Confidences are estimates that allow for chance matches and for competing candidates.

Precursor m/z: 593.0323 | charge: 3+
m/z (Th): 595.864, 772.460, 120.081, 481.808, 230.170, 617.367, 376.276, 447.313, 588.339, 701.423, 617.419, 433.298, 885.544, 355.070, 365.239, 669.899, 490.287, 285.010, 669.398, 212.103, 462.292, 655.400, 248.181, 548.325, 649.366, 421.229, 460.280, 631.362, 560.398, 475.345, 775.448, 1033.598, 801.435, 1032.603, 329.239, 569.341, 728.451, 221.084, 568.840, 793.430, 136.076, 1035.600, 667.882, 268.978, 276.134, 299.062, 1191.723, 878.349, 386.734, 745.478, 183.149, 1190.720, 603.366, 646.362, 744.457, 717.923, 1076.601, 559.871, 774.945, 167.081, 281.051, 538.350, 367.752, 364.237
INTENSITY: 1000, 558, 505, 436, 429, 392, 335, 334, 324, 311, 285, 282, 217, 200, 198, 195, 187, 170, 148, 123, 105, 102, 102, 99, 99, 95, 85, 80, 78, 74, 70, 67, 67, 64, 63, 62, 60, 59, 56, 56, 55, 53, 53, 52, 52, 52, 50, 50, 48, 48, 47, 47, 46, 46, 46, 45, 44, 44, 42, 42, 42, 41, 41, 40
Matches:
1) [TMT6plex]-VMQLALFQGIAK[TMT6plex] | high, 99%
Calculated monoisotopic mass: 1776.0737 Da; Mass error: +0.7 ppm; Taxon: Rattus norvegicus; Observed mass: 1776.075 Da; Residues whose order the peaks leave open: none
What each peak is: 120.081: imm(F), 230.170: tag ion, 329.239: b1, 376.276: y1, 447.313: y2, 460.280: b2, 560.398: y3, 588.339: b3, 617.419: y4, 701.423: b4, 728.451: y5-17, 745.478: y5, 772.460: b5, 885.544: b6, 1032.603: b7, 1033.598: b7 isotope

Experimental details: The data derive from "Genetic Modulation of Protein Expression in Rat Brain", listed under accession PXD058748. The material is from Rattus norvegicus. The sample: material: whole brain. Digested with trypsin. Fragmentation was carried out by HCD, with Orbitrap Fusion as the instrument.